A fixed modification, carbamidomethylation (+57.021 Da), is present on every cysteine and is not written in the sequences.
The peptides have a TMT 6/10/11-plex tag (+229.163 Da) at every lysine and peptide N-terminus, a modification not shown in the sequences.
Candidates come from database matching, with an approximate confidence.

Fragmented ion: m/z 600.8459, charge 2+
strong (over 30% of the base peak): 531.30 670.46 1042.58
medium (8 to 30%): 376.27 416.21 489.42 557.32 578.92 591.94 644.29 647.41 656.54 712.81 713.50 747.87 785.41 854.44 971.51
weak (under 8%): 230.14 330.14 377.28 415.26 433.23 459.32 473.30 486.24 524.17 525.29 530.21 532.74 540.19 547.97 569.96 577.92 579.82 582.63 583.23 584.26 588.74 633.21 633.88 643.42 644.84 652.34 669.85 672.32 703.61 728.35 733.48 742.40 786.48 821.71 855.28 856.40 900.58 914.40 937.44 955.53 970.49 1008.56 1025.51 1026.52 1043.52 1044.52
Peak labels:
557.32 → y5
670.46 → y6
785.41 → y7
914.40 → y8
416.21 → b2
531.30 → b3
644.29 → b4
854.44 → b6
955.53 → b7
1026.52 → b8
330.14 → y3-NH3
652.34 → y6-H2O
937.44 → b7-H2O
1008.56 → b8-H2O
591.94 → parent-H2O++
855.28 → b6 13C
Proposed peptide: GEDIPITAR, probability 0.99
PTMs: only the fixed ones
Theoretical neutral mass: 1199.6713 Da
Error: +5.0 ppm
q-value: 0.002
Source protein: Integration host factor subunit alpha (ihfA, P0A6X9)
Location: 68-76
Measured neutral mass: 1199.677 Da
Cleavage: one end was not made by the enzyme

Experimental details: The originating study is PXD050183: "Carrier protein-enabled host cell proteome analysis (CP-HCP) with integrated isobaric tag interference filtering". The sample was obtained from Escherichia coli. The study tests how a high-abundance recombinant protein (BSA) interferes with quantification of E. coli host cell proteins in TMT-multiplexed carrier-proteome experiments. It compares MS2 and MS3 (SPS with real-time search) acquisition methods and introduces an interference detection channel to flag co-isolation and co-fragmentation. The peptides come from proteins digested with trypsin. Peptides were fragmented with CID and the spectra were recorded on Orbitrap Fusion. The fragment scans are low resolution (about ±0.5 m/z).